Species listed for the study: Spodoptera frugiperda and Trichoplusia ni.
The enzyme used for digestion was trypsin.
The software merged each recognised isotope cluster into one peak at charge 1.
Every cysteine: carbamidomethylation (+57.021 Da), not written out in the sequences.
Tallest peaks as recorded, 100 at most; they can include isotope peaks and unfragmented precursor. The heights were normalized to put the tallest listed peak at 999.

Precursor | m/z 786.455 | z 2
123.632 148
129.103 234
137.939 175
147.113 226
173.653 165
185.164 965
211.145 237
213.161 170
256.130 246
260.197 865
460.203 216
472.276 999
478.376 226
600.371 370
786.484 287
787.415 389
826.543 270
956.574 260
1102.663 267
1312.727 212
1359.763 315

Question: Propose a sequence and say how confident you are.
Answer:
1. VLGAEFEILKPDIK	99%

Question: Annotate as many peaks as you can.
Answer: {"147.113": "y1", "260.197": "y2", "472.276": "y4", "600.371": "y5", "826.543": "y7", "1102.663": "y9", "1359.763": "y12", "213.161": "b2", "1312.727": "b12", "129.103": "y1-H2O", "185.164": "a2"}